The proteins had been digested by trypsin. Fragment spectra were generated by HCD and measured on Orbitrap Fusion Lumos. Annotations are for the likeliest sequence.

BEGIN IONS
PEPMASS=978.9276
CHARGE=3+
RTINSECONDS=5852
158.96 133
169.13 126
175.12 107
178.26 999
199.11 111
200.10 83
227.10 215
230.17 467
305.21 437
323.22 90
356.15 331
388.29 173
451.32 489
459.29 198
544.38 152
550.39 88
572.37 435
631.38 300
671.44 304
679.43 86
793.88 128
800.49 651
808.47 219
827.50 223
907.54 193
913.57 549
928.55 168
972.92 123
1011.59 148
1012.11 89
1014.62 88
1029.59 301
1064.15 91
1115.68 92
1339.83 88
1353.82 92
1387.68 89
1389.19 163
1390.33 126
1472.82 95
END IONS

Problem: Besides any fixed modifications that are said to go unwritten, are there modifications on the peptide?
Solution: Yes, as follows: a TMTpro tag on the N-terminus, a TMTpro tag on K13 and a TMTpro tag on K18.

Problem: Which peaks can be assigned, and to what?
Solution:
- 199.11: internal PT
- 305.21: cleaved tag
- 451.32: y1
- 459.29: b2
- 544.38: a3
- 550.39: y2
- 572.37: b3
- 671.44: b4
- 679.43: y3
- 800.49: b5
- 808.47: y4
- 907.54: y5
- 913.57: b6
- 972.92: parent-H2O+++
- 1014.62: b13++
- 1064.15: b14++

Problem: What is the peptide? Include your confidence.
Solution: [+304.2071]-PGIVELPTLEELK[+304.2071]VEEVK[+304.2071] (high)

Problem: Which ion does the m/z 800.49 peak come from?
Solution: At m/z 800.49 the ion is b5, which denotes the first 5 residues (PGIVE), charge 1+.

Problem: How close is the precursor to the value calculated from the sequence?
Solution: Computed m/z 978.9243, giving +3.4 ppm error.